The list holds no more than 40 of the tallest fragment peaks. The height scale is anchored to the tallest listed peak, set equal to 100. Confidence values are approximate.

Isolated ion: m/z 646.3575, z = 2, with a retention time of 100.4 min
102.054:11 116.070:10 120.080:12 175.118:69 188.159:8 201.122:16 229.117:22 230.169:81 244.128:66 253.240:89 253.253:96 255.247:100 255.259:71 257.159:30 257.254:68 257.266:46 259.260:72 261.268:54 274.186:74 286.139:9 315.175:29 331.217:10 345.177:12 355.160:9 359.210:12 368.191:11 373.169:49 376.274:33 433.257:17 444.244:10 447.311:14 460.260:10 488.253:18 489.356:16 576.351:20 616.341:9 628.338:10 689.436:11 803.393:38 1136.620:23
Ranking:
- TEPFQLEAK[TMT6plex]: 75%
- anything else: 25%
Precursor neutral mass: 1290.700 Da
Fragment annotation: 102.054 (immonium E) | 120.080 (immonium F) | 230.169 (tag ion) | 376.274 (y1) | 447.311 (y2) | 576.351 (y3) | 689.436 (y4)

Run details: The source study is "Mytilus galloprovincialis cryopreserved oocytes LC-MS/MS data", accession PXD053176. Sample source (organism): Mytilus galloprovincialis. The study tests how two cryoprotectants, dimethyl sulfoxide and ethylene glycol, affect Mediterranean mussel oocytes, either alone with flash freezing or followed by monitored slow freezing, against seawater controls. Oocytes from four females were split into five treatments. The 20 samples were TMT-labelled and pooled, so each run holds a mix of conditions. Sample details: material: oocytes; multiplexed conditions: seawater control, DMSO 1.5 M, ethylene glycol 1.5 M, each cryoprotectant with flash freezing or monitored slow freezing; fraction: 1. The proteins were cleaved with trypsin. The spectra were recorded on LTQ Orbitrap Elite.